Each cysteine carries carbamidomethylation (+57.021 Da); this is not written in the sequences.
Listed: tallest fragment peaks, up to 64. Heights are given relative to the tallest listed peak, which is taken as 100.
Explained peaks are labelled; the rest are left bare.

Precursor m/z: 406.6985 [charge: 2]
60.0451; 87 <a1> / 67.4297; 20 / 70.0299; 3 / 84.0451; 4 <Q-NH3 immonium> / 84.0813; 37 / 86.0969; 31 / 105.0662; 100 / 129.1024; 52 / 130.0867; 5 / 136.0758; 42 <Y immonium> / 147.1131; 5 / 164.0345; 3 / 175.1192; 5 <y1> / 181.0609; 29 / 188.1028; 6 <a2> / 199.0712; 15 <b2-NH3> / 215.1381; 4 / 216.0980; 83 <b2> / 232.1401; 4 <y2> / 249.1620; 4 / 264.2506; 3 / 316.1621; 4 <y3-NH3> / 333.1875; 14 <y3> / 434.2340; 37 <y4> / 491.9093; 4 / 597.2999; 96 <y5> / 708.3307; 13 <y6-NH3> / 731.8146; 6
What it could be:
1. SQYTTGR | 0.99
Calculated mass: 811.3824 Da; Error: +0.0 ppm; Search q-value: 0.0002; Organism: Homo sapiens; Observed mass: 811.382 Da; Residues the ladder does not order: S1-Q2

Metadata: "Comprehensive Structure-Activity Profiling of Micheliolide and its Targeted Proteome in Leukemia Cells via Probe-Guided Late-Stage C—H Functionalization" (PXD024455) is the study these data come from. Derived from Homo sapiens. Sample conditions: strain: M9-ENL1; material: cell lysate; extract: neutravidin pull-down with biotinylated micheliolide probe. The peptides result from digestion with trypsin. Mass spectrometer: Q Exactive Plus. Fragmentation method: HCD.